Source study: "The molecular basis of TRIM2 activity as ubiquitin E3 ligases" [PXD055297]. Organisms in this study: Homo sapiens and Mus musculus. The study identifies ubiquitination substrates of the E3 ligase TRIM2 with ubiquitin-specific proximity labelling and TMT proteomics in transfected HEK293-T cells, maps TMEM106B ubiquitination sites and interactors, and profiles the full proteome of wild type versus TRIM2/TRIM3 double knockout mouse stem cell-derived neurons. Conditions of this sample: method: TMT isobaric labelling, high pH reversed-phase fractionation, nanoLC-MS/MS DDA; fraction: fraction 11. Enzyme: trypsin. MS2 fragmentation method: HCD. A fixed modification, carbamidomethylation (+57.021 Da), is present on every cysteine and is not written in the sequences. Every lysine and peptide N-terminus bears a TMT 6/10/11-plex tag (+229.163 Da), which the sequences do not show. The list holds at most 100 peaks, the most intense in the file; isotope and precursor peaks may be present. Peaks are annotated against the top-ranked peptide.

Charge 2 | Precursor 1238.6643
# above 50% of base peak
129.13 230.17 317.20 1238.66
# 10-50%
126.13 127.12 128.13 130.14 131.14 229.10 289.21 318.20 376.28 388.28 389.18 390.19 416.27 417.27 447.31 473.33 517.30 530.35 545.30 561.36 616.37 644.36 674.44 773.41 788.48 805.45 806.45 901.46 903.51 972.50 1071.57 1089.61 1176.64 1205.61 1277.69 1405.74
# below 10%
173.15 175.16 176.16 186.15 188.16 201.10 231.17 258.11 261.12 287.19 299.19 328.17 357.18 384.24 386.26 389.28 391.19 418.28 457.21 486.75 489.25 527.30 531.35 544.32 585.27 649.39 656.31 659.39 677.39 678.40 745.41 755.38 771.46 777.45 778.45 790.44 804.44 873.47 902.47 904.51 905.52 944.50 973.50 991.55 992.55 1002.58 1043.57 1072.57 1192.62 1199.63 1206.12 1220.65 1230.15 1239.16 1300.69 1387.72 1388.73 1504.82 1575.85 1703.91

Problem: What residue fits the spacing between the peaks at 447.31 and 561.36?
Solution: Spacing 114.05 -> asparagine (N), residue mass 114.04.

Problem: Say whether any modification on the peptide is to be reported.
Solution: No, there is none to report.

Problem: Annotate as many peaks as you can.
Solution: reporter 126.13, reporter 127.12, reporter 128.13, reporter 129.13, reporter 130.14, reporter 131.14, int(PM-CO) 201.10, int(PM) 229.10, tag ion 230.17, tag ion isotope 231.17, int(EQ) 258.11, a1 289.21, b1 317.20, b1 isotope 318.20, int(PMV) 328.17, int(VEQ) 357.18, y1 376.28, a2 386.26, y2 447.31, int(PMVE) 457.21, a3 517.30, b3 545.30, y3 561.36, int(PMVEQ) 585.27, a4 616.37, b4 644.36, int(PMVEQA) 656.31, y4 674.44, a5 745.41, y5-NH3 771.46, b5 773.41, y5 788.48, a6 873.47, b6 901.46, b6 isotope 902.47, y6 903.51, y6 isotope 904.51, a7 944.50, b7 972.50, b7 isotope 973.50, y7 1002.58, a8 1043.57, b8 1071.57, b8 isotope 1072.57, y8 1089.61, y9 1176.64, b9 1199.63, prec-NH3 2+ 1230.15, prec 2+ 1238.66, prec 2+ isotope 1239.16, y10 1277.69, b10 1300.69, y11-NH3 1388.73, y11 1405.74, y12 1504.82, y13 1575.85, y14 1703.91

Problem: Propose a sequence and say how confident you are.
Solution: SPMVEQAVQTSSVDNLNAK (0.99)

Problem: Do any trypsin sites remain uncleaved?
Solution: It has none.

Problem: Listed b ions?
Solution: b1, b3, b4, b5, b6, b7, b8, b9 and b10.